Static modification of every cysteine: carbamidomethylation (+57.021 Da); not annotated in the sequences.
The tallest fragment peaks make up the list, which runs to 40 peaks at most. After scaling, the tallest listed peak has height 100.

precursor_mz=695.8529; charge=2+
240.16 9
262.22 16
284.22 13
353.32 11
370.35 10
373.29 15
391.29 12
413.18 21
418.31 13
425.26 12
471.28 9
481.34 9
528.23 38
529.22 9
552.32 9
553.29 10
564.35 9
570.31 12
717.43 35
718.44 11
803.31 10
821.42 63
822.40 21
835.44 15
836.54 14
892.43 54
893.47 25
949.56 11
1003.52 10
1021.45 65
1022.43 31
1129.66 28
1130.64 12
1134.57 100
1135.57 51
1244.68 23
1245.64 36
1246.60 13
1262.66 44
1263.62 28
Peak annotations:
240.16 → b2-NH3
262.22 → y2
353.32 → b3-NH3
370.35 → b3
373.29 → y3-H2O
391.29 → y3
471.28 → a4
481.34 → b4-H2O
552.32 → b5-H2O
553.29 → b5-NH3
570.31 → b5
717.43 → b6
718.44 → b6+i
821.42 → y6
822.40 → y6+i
892.43 → y7
893.47 → y7+i
1003.52 → y8-H2O
1021.45 → y8
1022.43 → y8+i
1129.66 → b9
1130.64 → b9+i
1134.57 → y9
1135.57 → y9+i
1244.68 → b10
1245.64 → y10-NH3
1246.60 → y10-NH3+i
1262.66 → y10
1263.62 → y10+i
Candidates: {"KQIEAFPWEDK": 0.99}
PTMs: none; Elemental formula: C65H95N15O19; Share of listed intensity explained: 82%; Backbone bonds with an ion: 9 of 10; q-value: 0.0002; From protein: Iron-containing redox enzyme family protein (B9G79_06940, A0A1Z3N7A0)

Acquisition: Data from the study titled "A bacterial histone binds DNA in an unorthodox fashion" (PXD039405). Enzyme used for proteolysis: trypsin. The experiment used CID for fragmentation. Fragment tolerance: 0.5 m/z.